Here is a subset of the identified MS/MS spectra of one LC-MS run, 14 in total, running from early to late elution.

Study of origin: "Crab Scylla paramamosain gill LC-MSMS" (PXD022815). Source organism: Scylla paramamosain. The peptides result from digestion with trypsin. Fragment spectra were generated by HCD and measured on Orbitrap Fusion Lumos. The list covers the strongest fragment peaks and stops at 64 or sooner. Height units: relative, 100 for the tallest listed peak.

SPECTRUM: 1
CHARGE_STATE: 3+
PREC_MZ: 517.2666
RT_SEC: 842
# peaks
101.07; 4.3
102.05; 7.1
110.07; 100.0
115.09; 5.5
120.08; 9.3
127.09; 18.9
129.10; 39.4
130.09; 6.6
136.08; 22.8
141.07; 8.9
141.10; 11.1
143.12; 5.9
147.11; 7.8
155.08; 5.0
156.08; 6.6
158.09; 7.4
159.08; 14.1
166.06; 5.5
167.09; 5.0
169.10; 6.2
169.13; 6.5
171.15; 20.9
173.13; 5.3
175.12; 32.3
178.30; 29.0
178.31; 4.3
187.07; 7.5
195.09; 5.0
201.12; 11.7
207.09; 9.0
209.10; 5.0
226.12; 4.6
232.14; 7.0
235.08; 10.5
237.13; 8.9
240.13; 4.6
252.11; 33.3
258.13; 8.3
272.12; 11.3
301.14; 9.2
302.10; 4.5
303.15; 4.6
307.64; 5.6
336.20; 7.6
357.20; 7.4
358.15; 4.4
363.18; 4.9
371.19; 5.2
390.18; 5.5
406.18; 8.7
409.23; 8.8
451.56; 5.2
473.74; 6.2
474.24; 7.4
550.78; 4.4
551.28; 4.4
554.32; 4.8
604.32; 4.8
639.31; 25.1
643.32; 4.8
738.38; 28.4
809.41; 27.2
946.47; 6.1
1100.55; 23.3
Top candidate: VVHNPGHAVSYRVD (prob. 0.90)
Monoisotopic mass: 1548.7797 Da
Marked peaks: 110.07 is imm H; 136.08 is imm Y; 171.15 is a2; 336.20 is b3; 363.18 is int PGHA; 371.19 is b7²⁺; 406.18 is int HNPG; 473.74 is y8²⁺; 474.24 is y8²⁺+i; 550.78 is y10²⁺; 551.28 is y10²⁺+i; 604.32 is b6; 639.31 is y5; 738.38 is y6; 809.41 is y7; 946.47 is y8; 1100.55 is y10

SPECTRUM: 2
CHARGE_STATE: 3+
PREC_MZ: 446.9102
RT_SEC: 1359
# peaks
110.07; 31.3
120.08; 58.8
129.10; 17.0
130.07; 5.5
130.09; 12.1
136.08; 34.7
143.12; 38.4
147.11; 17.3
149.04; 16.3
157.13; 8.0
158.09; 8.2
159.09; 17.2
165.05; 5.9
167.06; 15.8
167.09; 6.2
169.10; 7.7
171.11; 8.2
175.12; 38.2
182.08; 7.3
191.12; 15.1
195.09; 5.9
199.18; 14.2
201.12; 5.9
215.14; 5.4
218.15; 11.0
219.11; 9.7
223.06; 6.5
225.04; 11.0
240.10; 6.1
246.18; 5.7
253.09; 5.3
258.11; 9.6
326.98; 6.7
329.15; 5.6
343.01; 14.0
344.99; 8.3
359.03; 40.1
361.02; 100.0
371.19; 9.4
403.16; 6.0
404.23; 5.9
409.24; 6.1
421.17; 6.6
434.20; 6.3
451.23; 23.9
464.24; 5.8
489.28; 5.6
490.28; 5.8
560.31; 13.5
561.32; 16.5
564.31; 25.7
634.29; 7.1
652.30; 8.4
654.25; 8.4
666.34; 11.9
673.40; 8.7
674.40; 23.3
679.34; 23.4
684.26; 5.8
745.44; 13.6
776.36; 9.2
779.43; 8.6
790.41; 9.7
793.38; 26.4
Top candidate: AVIAGHDGTLWAK (prob. 0.99)
Monoisotopic mass: 1337.7092 Da
Marked peaks: 110.07 is imm H; 129.10 is y1-H2O; 130.09 is y1-NH3; 143.12 is a2; 147.11 is y1; 159.09 is imm W; 171.11 is b2; 201.12 is y2-NH3; 218.15 is y2; 404.23 is y3; 464.24 is y8²⁺; 790.41 is y7

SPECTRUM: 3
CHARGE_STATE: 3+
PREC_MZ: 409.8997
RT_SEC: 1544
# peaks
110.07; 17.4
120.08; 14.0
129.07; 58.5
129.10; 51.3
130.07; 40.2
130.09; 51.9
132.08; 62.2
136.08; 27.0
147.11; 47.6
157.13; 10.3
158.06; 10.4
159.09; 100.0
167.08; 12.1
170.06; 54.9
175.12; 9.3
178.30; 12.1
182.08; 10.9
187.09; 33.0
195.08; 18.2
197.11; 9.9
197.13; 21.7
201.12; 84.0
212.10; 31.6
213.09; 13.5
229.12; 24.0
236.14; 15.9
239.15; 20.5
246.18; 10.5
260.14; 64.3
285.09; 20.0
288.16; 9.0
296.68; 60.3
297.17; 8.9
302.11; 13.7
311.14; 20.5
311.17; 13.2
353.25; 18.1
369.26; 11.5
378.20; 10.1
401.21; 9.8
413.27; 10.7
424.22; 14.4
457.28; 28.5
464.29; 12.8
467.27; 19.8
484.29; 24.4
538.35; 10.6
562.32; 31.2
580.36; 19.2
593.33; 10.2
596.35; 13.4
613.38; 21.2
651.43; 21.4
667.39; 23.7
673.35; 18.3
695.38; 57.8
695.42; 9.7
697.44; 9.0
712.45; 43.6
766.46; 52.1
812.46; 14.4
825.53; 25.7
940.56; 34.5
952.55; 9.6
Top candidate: TWDLVRPNVK (prob. 0.98)
Monoisotopic mass: 1226.6772 Da
Marked peaks: 129.10 is y1-H2O; 130.09 is y1-NH3; 147.11 is y1; 159.09 is imm W; 246.18 is y2; 260.14 is a2; 311.17 is int PNV; 369.26 is int LVR; 413.27 is y7²⁺; 457.28 is y4; 467.27 is int VRPN; 484.29 is int DLVR; 596.35 is y5-NH3; 613.38 is y5; 695.42 is y6-NH3; 712.45 is y6; 825.53 is y7; 940.56 is y8

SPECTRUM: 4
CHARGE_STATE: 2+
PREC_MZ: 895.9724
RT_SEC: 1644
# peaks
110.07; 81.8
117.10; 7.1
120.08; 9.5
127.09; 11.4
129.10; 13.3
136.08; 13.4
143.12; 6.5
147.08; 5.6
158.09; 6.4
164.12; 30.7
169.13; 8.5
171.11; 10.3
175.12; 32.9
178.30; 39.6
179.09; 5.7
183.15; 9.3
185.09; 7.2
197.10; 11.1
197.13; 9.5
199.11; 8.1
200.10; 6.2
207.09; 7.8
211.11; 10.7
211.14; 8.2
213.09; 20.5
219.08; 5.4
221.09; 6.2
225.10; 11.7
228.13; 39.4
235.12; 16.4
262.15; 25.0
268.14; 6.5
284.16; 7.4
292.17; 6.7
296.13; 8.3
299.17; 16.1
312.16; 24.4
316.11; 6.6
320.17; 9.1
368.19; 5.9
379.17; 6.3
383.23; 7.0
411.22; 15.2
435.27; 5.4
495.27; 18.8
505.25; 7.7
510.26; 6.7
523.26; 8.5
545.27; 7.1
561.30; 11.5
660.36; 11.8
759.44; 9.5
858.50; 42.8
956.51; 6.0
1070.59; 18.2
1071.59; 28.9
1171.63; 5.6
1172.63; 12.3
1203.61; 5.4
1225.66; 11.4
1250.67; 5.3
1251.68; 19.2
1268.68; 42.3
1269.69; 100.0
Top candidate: VQASHPTPDVVVGLESR (prob. 0.99)
Monoisotopic mass: 1789.9323 Da
Marked peaks: 110.07 is imm H; 143.12 is int GL-CO; 158.09 is y1-NH3; 171.11 is int GL; 175.12 is y1; 185.09 is int PD-CO; 197.10 is int SH-CO; 199.11 is int PT; 200.10 is int QA; 207.09 is int SH-H2O; 211.11 is b2-NH3; 213.09 is int PD; 225.10 is int SH; 228.13 is b2; 235.12 is int HP; 262.15 is y2; 296.13 is int ASH; 299.17 is b3; 312.16 is int PDV; 368.19 is b4-H2O; 411.22 is int PDVV; 495.27 is a5; 505.25 is b5-H2O; 510.26 is int PTPDV; 523.26 is b5; 561.30 is y5; 660.36 is y6; 759.44 is y7; 858.50 is y8; 956.51 is y9-NH3; 1070.59 is y10; 1171.63 is y11; 1250.67 is y12-H2O; 1268.68 is y12

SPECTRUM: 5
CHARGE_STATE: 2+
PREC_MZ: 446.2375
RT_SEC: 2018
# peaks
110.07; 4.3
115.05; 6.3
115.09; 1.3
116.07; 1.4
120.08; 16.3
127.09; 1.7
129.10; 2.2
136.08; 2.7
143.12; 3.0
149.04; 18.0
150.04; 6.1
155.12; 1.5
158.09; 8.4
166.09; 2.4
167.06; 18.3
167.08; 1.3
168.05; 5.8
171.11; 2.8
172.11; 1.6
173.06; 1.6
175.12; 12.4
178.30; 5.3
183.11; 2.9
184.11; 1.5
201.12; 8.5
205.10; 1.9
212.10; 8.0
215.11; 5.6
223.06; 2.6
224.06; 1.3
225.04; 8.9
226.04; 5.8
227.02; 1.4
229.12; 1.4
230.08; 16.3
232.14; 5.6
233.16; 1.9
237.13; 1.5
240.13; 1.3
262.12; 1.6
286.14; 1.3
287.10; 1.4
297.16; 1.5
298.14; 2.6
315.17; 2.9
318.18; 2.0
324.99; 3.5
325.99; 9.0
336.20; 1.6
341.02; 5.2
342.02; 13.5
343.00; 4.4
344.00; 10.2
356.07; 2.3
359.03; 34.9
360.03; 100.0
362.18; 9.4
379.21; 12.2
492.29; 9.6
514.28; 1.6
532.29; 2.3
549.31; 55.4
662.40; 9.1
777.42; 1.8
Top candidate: GGDLGLFGR (prob. 0.99)
Monoisotopic mass: 890.4610 Da
Marked peaks: 115.05 is b2; 120.08 is imm F; 158.09 is y1-NH3; 175.12 is y1; 215.11 is y2-NH3; 230.08 is b3; 232.14 is y2; 286.14 is int GDL; 318.18 is int GLF; 362.18 is y3-NH3; 379.21 is y3; 492.29 is y4; 532.29 is y5-NH3; 549.31 is y5; 662.40 is y6; 777.42 is y7

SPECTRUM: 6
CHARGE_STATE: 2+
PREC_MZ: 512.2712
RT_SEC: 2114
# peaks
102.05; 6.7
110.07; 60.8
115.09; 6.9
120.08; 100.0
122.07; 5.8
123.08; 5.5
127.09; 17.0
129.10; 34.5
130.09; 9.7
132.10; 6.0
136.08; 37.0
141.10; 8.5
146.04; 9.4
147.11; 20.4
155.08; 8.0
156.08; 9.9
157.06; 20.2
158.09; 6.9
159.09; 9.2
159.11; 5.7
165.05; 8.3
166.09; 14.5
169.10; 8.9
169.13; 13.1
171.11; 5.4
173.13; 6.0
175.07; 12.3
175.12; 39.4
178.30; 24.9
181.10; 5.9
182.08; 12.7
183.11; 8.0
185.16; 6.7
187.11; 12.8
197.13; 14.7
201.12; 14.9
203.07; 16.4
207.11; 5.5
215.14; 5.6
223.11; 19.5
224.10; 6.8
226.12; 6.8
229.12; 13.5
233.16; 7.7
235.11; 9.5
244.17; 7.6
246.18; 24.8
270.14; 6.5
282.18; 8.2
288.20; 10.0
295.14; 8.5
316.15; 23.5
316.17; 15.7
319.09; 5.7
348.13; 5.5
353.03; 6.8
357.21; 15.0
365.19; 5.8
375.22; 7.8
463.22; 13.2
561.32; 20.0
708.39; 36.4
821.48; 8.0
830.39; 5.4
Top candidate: SDIFSVEVK (prob. 0.99)
Monoisotopic mass: 1022.5284 Da
Marked peaks: 102.05 is imm E; 120.08 is imm F; 129.10 is y1-H2O; 130.09 is y1-NH3; 147.11 is y1; 175.07 is a2; 203.07 is b2; 246.18 is y2; 316.15 is b3; 357.21 is y3-H2O; 375.22 is y3; 463.22 is b4; 561.32 is y5; 708.39 is y6; 821.48 is y7

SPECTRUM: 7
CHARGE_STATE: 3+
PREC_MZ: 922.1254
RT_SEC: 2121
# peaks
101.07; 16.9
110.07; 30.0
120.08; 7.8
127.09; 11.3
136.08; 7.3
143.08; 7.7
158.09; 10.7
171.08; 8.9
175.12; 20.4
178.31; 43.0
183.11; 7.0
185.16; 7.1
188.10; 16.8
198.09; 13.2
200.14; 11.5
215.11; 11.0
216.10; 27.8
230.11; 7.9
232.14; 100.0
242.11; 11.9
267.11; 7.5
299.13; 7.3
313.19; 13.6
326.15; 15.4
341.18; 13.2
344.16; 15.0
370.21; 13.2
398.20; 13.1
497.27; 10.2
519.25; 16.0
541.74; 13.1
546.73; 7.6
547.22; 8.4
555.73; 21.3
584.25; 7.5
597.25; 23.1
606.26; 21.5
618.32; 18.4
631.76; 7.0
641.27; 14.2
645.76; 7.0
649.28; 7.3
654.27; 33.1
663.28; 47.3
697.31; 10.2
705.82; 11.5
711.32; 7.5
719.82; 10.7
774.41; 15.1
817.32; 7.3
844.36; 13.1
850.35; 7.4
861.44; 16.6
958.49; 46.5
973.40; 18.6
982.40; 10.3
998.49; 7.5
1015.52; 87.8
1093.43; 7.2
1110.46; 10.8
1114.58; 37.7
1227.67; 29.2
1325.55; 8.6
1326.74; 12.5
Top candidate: NTQFTHDEHTNIVLVGPSGVVTADGR (prob. 0.99)
Monoisotopic mass: 2763.3576 Da
Marked peaks: 101.07 is imm Q; 110.07 is imm H; 120.08 is imm F; 158.09 is y1-NH3; 175.12 is y1; 188.10 is a2; 198.09 is b2-H2O; 215.11 is y2-NH3; 216.10 is b2; 230.11 is int TQ; 232.14 is y2; 242.11 is int GPS; 267.11 is int EH; 299.13 is int GPSG; 326.15 is b3-H2O; 341.18 is int VGPS; 344.16 is b3; 519.25 is y5; 546.73 is b9-H2O²⁺; 547.22 is b9-NH3²⁺; 555.73 is b9²⁺; 597.25 is b10-H2O²⁺; 606.26 is b10²⁺; 618.32 is y6; 654.27 is b11-H2O²⁺; 663.28 is b11²⁺; 711.32 is b6-H2O; 719.82 is b12²⁺; 774.41 is y8; 844.36 is b7; 861.44 is y9; 958.49 is y10; 973.40 is b8; 998.49 is y11-NH3; 1015.52 is y11; 1093.43 is b9-NH3; 1110.46 is b9; 1114.58 is y12; 1227.67 is y13; 1325.55 is b11; 1326.74 is y14

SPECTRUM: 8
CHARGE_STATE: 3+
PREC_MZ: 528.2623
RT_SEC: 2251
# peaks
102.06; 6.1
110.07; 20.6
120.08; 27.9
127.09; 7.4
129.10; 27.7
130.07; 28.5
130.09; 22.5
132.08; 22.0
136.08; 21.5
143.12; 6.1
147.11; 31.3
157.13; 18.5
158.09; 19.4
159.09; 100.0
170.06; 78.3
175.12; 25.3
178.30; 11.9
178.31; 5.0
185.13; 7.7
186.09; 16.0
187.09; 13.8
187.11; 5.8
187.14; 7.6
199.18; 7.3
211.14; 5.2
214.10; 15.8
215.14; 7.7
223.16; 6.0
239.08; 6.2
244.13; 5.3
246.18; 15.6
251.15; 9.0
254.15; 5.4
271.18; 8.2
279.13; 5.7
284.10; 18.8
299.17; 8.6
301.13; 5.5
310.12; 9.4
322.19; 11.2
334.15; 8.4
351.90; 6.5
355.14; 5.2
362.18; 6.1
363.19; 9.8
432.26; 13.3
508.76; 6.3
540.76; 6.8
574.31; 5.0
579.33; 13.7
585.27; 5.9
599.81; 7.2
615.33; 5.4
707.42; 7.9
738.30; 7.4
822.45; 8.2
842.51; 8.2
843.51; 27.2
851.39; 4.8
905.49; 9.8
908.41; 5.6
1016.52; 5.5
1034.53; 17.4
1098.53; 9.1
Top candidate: WNAIEM(ox)DKFWVK (prob. 0.99)
Monoisotopic mass: 1581.7650 Da
Marked peaks: 102.06 is imm E; 120.08 is imm F; 129.10 is y1-H2O; 130.09 is y1-NH3; 147.11 is y1; 159.09 is imm W; 246.18 is y2; 284.10 is b2-NH3; 299.17 is int NAI; 301.13 is b2; 355.14 is b3-NH3; 432.26 is y3; 540.76 is y8-H2O²⁺; 579.33 is y4; 707.42 is y5; 822.45 is y6; 905.49 is y7-CH4SO; 1034.53 is y8-CH4SO; 1098.53 is y8

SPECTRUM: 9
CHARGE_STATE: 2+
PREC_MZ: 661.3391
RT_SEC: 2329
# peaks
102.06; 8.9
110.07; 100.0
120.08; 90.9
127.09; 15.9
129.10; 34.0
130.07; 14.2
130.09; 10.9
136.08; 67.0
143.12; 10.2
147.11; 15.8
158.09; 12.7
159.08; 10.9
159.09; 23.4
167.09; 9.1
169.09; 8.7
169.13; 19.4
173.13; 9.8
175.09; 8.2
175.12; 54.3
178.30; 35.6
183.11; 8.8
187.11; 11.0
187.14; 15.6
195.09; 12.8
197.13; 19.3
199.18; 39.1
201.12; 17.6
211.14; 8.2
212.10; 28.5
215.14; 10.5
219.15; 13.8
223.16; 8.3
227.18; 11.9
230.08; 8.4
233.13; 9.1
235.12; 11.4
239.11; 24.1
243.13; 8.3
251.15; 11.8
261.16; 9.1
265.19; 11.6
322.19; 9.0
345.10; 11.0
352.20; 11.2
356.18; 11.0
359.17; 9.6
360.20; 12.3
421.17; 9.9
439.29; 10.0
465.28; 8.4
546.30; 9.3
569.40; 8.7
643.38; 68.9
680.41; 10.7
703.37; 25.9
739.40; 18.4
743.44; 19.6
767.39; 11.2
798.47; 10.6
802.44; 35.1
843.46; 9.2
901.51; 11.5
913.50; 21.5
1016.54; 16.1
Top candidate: TGFDVVTLEGQR (prob. 0.99)
Monoisotopic mass: 1320.6674 Da
Marked peaks: 102.06 is imm E; 120.08 is imm F; 158.09 is y1-NH3; 159.08 is b2; 175.12 is y1; 360.20 is y3; 421.17 is b4; 703.37 is y6; 802.44 is y7; 901.51 is y8; 1016.54 is y9

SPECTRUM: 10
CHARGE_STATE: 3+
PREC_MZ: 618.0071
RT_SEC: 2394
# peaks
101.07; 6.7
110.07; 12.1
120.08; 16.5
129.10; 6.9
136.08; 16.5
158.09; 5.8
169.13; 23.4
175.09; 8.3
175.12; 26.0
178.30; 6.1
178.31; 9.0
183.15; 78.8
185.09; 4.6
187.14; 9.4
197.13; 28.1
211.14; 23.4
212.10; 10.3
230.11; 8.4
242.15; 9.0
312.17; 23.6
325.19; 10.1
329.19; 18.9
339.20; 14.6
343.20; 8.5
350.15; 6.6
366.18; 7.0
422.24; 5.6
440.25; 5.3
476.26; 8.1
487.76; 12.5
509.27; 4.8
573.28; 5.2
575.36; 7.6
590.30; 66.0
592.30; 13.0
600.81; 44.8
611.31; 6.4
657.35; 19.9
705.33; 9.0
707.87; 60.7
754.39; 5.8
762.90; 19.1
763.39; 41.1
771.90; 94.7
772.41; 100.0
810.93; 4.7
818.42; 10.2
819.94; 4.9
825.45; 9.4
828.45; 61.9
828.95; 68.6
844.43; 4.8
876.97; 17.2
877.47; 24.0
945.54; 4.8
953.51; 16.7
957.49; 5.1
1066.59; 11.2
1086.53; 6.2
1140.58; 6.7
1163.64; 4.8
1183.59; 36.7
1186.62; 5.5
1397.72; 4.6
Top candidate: VPIQTLPERLDNFPGR (prob. 0.99)
Monoisotopic mass: 1851.0003 Da
Marked peaks: 101.07 is imm Q; 120.08 is imm F; 158.09 is y1-NH3; 169.13 is a2; 175.12 is y1; 183.15 is int PI-CO; 197.13 is b2; 211.14 is int PI; 212.10 is int QT-H2O; 230.11 is int QT; 242.15 is int IQ; 312.17 is y3-NH3; 325.19 is int IQT-H2O; 329.19 is y3; 339.20 is int PIQ; 343.20 is int IQT; 440.25 is int PIQT; 476.26 is y4; 487.76 is y8²⁺; 573.28 is y5-NH3; 590.30 is y5; 592.30 is y10-NH3²⁺; 600.81 is y10²⁺; 611.31 is int PERLD; 657.35 is y11²⁺; 705.33 is y6; 707.87 is y12²⁺; 762.90 is y13-H2O²⁺; 763.39 is y13-NH3²⁺; 771.90 is y13²⁺; 772.41 is y13²⁺+i; 818.42 is y7; 819.94 is y14-NH3²⁺; 828.45 is y14²⁺; 828.95 is y14²⁺+i; 876.97 is y15²⁺; 877.47 is y15²⁺+i; 957.49 is y8-NH3; 1086.53 is y9-NH3; 1183.59 is y10-NH3; 1397.72 is y12-NH3

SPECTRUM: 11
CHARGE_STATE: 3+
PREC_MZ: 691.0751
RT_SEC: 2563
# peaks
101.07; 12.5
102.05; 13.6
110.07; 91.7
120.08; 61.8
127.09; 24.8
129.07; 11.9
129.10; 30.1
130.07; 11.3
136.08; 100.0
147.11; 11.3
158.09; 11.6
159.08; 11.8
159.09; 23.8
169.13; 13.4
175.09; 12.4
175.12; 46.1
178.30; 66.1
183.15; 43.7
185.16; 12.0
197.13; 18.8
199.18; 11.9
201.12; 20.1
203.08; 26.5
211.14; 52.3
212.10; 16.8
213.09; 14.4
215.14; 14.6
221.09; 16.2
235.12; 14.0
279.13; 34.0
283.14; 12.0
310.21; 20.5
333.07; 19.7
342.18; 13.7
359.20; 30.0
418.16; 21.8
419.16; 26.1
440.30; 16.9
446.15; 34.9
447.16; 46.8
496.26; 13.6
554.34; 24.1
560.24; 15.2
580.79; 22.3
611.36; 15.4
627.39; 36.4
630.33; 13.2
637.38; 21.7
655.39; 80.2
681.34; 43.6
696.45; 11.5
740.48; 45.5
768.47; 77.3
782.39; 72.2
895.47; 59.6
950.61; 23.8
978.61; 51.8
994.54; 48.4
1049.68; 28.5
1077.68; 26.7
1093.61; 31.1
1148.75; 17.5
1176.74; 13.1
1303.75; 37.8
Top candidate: RGIINTIPLVVLTGQHPSR (prob. 0.99)
Monoisotopic mass: 2070.2062 Da
Marked peaks: 101.07 is imm Q; 110.07 is imm H; 158.09 is y1-NH3; 159.08 is int TG; 175.12 is y1; 183.15 is int IP-CO; 197.13 is int TI-H2O; 211.14 is int IP; 215.14 is int TI; 235.12 is int HP; 310.21 is int PLV; 342.18 is y3-NH3; 359.20 is y3; 440.30 is b4; 496.26 is y4; 554.34 is b5; 627.39 is a6; 637.38 is b6-H2O; 655.39 is b6; 681.34 is y6; 740.48 is a7; 768.47 is b7; 782.39 is y7; 895.47 is y8; 950.61 is a9; 978.61 is b9; 994.54 is y9; 1049.68 is a10; 1077.68 is b10; 1093.61 is y10; 1148.75 is a11; 1176.74 is b11; 1303.75 is y12

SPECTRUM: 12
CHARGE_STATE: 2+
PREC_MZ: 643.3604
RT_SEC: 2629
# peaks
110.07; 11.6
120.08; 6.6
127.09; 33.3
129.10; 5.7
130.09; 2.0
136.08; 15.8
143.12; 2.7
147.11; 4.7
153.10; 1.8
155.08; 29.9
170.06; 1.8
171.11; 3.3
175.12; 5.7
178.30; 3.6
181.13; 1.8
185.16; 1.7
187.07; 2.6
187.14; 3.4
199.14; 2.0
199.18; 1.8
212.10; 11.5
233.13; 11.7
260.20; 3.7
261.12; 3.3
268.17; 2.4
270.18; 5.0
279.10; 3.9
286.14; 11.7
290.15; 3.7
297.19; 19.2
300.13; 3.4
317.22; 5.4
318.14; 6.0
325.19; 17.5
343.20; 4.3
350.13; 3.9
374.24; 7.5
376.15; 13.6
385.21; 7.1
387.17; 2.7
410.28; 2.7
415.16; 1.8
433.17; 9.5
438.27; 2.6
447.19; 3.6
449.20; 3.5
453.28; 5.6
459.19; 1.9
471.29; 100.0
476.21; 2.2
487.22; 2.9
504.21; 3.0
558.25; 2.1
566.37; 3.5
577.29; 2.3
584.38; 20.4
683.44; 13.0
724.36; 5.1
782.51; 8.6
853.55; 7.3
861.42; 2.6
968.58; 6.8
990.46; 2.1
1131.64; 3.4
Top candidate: GPYDAVVLPGGLK (prob. 0.99)
Monoisotopic mass: 1284.7078 Da
Marked peaks: 127.09 is a2; 129.10 is y1-H2O; 130.09 is y1-NH3; 136.08 is imm Y; 143.12 is int AV-CO; 147.11 is y1; 155.08 is b2; 171.11 is int AV; 187.07 is int DA; 199.14 is int VV; 212.10 is int PGG; 233.13 is int PY-CO; 260.20 is y2; 261.12 is int PY; 268.17 is int LPG; 270.18 is int AVV; 279.10 is int YD; 286.14 is int DAV; 290.15 is a3; 300.13 is b3-H2O; 317.22 is y3; 318.14 is b3; 325.19 is int LPGG; 350.13 is int YDA; 374.24 is y4; 376.15 is int PYD; 385.21 is int DAVV; 415.16 is b4-H2O; 433.17 is b4; 447.19 is int PYDA; 449.20 is int YDAV; 471.29 is y5; 476.21 is a5; 504.21 is b5; 584.38 is y6; 683.44 is y7; 782.51 is y8; 853.55 is y9; 968.58 is y10; 1131.64 is y11

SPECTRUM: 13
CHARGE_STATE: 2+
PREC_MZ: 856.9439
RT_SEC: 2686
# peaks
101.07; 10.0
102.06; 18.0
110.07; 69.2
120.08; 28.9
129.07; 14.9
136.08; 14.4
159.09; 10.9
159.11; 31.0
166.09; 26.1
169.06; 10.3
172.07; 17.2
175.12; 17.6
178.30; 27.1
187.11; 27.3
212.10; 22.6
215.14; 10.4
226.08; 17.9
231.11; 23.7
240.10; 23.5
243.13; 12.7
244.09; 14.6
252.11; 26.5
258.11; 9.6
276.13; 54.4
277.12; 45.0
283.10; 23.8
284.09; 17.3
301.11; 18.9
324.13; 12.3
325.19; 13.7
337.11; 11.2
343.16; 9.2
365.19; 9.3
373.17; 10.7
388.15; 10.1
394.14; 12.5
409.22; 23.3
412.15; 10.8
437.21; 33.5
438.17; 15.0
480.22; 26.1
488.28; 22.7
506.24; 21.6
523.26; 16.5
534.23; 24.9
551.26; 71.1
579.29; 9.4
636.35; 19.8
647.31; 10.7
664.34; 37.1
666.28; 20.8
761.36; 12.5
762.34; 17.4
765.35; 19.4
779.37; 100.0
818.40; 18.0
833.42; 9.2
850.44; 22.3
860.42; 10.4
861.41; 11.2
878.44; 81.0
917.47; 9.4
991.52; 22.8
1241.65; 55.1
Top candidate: SVADVPNLVSQDALER (prob. 0.90)
Monoisotopic mass: 1711.8741 Da
Marked peaks: 101.07 is imm Q; 102.06 is imm E; 159.11 is a2; 175.12 is y1; 187.11 is b2; 373.17 is b4; 488.28 is y4; 818.40 is y7; 917.47 is y8; 1241.65 is y11

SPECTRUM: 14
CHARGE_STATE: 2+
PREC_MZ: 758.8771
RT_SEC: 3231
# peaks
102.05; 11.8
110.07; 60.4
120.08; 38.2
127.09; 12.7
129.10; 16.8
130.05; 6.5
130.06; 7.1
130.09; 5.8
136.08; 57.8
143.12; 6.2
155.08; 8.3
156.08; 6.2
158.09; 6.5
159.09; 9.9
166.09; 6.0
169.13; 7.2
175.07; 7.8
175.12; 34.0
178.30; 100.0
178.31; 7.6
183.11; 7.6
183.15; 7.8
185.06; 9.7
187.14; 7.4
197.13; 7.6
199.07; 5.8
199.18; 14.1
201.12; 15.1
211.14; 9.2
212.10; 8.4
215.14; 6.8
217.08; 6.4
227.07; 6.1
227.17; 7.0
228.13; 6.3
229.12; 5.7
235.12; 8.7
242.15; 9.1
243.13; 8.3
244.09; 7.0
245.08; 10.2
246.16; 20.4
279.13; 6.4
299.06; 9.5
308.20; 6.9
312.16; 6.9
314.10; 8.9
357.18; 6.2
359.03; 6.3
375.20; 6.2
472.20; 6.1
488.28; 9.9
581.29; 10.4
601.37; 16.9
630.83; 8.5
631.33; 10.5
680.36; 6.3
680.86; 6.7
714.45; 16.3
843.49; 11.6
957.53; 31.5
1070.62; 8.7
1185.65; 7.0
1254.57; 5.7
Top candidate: DSEDLNEILLEAR (prob. 0.99)
Monoisotopic mass: 1515.7417 Da
Marked peaks: 102.05 is imm E; 158.09 is y1-NH3; 175.07 is a2; 175.12 is y1; 185.06 is b2-H2O; 246.16 is y2; 314.10 is b3-H2O; 357.18 is int LNE; 375.20 is y3; 472.20 is int EDLN; 488.28 is y4; 601.37 is y5; 714.45 is y6; 843.49 is y7; 957.53 is y8; 1070.62 is y9; 1185.65 is y10; 1254.57 is b11-NH3